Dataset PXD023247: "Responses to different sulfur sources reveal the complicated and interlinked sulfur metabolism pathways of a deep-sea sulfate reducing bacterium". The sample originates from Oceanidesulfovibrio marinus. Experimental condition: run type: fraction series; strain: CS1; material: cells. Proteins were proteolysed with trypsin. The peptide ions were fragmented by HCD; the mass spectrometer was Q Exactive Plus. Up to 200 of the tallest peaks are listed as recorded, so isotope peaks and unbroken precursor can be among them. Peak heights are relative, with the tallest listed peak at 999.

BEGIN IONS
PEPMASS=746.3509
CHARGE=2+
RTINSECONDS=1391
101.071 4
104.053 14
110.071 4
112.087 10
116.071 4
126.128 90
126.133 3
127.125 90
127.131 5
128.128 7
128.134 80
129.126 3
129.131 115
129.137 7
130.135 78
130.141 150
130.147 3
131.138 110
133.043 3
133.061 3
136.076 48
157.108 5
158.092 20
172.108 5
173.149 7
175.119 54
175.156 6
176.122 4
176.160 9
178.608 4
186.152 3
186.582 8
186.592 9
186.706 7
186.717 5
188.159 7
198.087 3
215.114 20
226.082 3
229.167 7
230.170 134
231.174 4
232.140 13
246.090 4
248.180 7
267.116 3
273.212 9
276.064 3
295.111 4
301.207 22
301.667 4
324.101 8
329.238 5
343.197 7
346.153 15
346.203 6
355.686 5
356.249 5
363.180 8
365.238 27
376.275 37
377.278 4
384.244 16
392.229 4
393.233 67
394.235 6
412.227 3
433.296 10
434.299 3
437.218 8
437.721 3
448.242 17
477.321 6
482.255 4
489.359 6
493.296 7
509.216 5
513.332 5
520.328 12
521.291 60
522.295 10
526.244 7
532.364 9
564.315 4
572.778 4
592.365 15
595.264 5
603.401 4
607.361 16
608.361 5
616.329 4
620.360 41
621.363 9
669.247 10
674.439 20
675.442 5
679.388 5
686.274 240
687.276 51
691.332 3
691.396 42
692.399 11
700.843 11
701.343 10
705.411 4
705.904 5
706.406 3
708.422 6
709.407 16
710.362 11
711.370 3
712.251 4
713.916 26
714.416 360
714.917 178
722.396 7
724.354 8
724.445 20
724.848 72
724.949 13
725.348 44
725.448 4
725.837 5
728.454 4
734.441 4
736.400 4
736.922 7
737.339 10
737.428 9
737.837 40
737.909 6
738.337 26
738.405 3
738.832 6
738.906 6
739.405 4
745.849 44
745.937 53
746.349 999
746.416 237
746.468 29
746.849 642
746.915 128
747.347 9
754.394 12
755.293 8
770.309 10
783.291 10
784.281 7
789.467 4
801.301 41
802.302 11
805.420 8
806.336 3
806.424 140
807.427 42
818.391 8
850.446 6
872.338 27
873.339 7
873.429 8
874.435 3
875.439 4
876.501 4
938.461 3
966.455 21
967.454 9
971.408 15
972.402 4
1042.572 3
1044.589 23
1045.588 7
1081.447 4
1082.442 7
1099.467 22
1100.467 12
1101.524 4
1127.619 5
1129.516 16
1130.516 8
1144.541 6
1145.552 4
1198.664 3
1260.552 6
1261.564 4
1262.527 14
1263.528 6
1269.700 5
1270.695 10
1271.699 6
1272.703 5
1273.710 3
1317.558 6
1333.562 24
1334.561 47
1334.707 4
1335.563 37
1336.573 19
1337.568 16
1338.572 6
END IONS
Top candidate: [TMT6plex]-YQVAN[Deamidated]C[Carbamidomethyl]YMGR
Match probability: 0.99
Not ruled out: none
Modifications: a TMT 6/10/11-plex tag on the N-terminus, deamidation on N5 and carbamidomethylation on C6
Calculated mass: 1490.6849 Da
Precursor mass error: +1.6 ppm
Intensity explained: 65%
Bonds covered: 9 of 9
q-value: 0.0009
Residues whose order the peaks leave open: none
Fragment assignments: 746.349 (parent 2+); 746.849 (parent 2+ 13C); 686.274 (y5); 130.141 (tag reporter); 806.424 (b5); 230.170 (tag ion); 129.131 (tag reporter); 131.138 (tag reporter); 127.125 (tag reporter); 126.128 (tag reporter); 128.134 (tag reporter); 130.135 (tag reporter); 393.233 (b1); 521.291 (b2); 175.119 (y1); 687.276 (y5 13C); 136.076 (immonium Y); 691.396 (b4); 807.427 (b5 13C); 620.360 (b3); 801.301 (y6); 737.837 (parent-NH3 2+); 872.338 (y7); 365.238 (a1); 738.337 (parent-NH3 2+ 13C); 1099.467 (y9); 966.455 (b6); 215.114 (y2-NH3); 158.092 (y1-NH3); 1129.516 (b7); 592.365 (a3); 346.153 (y3-NH3); 971.408 (y8); 104.053 (immonium M); 232.140 (y2); 1100.467 (y9 13C); 802.302 (y6 13C); 692.399 (b4 13C); 669.247 (y5-NH3); 112.087 (immonium R-NH3); 522.295 (b2 13C); 737.339 (parent-H2O 2+); 967.454 (b6 13C); 747.347 (parent 2+ 13C2); 621.363 (b3 13C); 1130.516 (b7 13C); 363.180 (y3); 324.101 (internal C[Carbamidomethyl]Y); 784.281 (y6-NH3); 128.128 (tag reporter); 493.296 (a2); 1082.442 (y9-NH3); 526.244 (y4); 129.137 (tag reporter); 873.339 (y7 13C); 738.832 (parent-NH3 2+ 13C2); 394.235 (b1 13C); 1260.552 (b8); 157.108 (y1-H2O); 127.131 (tag reporter); 509.216 (y4-NH3); 1261.564 (b8 13C); 231.174 (tag ion 13C); 295.111 (internal YM); 1101.524 (a7); 176.122 (y1 13C); 101.071 (immonium Q); 126.133 (tag reporter); 129.126 (tag reporter); 130.147 (tag reporter); 133.043 (immonium C(cam)); 938.461 (a6); 276.064 (internal N[Deamidated]C[Carbamidomethyl]); 267.116 (internal YM-CO)